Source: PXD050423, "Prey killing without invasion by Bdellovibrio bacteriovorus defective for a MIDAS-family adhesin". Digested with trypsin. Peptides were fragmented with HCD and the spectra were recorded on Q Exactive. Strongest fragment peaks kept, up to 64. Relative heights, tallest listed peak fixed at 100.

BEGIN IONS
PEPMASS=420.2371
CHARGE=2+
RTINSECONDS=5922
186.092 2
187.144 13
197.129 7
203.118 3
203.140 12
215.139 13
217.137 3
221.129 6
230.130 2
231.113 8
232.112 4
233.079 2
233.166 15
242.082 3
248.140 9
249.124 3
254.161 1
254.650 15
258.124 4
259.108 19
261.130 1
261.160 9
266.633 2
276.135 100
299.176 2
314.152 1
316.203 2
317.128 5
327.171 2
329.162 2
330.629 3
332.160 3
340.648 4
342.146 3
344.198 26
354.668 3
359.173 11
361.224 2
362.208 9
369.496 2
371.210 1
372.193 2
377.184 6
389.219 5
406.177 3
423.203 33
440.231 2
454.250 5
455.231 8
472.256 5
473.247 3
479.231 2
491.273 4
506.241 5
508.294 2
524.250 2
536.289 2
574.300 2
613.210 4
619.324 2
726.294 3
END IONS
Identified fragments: 187.144: int(IT-CO); 197.129: int(IT-H2O); 203.140: y2+; 215.139: int(IT); 233.166: int(FI-CO); 248.140: a2+; 258.124: b2-H2O+; 259.108: b2-NH3+; 261.160: int(FI); 276.135: b2+; 344.198: int(FIT-H2O); 362.208: int(FIT); 389.219: int(QFI); 406.177: b3-NH3+; 423.203: b3+; 508.294: a4+; 536.289: b4+; 619.324: b5-H2O+
Suggested sequence: FQFITLA (80%)
Measured neutral mass: 838.460 Da